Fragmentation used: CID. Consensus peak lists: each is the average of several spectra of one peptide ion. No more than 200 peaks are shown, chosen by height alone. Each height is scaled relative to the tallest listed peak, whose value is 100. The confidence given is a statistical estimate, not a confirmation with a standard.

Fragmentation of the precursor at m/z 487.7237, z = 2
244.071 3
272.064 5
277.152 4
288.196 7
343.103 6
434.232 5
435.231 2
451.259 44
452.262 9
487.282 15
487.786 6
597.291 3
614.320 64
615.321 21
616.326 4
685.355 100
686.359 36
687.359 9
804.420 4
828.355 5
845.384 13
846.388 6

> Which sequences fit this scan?
1. EC[Carbamidomethyl]AYYLR, probability 99%

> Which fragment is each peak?
272.06 b2-18, 277.15 int(YL), 288.20 y2, 343.10 b3-18, 434.23 y3-17, 435.23 y3-17 isotope, 451.26 y3, 452.26 y3 isotope, 597.29 y4-17, 614.32 y4, 615.32 y4 isotope, 616.33 y4 2nd isotope, 685.36 y5, 686.36 y5 isotope, 687.36 y5 2nd isotope, 828.36 y6-17, 845.38 y6, 846.39 y6 isotope

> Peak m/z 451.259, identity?
m/z 451.259: y3, the last 3 residues (YLR), charge 1+.

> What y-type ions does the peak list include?
y2, y3, y4, y5 and y6.

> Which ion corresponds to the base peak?
The signal at m/z 685.355 is annotated y5: the last 5 residues (AYYLR), charge 1+.